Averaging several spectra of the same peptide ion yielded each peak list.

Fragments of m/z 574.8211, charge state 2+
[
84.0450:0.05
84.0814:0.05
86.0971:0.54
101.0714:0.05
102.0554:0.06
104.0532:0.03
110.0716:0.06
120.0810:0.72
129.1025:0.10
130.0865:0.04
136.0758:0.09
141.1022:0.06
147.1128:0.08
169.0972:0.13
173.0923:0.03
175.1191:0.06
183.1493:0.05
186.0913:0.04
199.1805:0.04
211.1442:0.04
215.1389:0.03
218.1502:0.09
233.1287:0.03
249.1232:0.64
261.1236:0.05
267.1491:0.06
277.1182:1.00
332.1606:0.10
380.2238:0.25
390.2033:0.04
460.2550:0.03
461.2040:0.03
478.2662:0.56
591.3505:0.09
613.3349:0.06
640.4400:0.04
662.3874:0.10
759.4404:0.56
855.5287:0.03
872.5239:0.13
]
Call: FELPALPYAK
How sure: 99%
Formula: C57H85N11O14
Monoisotopic mass: 1147.6277 Da
Explained intensity: 92%
Species: Escherichia coli
Order taken from the database: F1-E2, P7-Y8
Assigned peaks: y1+ = 147.1128, y2+ = 218.1502, y4+ = 478.2662, y5+ = 591.3505, y6+ = 662.3874, y7+ = 759.4404, y7++ = 380.2238, y8+ = 872.5239, b2+ = 277.1182, b3+ = 390.2033, y1-H2O+ = 129.1025, y1-NH3+ = 130.0865, y4-H2O+ = 460.2550, a2+ = 249.1232, int(PA-CO) = 141.1022, int(PA) = 169.0972, int(LP-CO) = 183.1493, int(LP) = 211.1442, int(PY-CO) = 233.1287, int(PY) = 261.1236, int(PYA) = 332.1606, int(PALPYA) = 613.3349, immonium E-H2O = 84.0450, immonium K-NH3 = 84.0814, immonium L/I = 86.0971, immonium E = 102.0554, immonium F = 120.0810, immonium Y = 136.0758

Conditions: Origin (species): Escherichia coli. The data were collected using HCD fragmentation.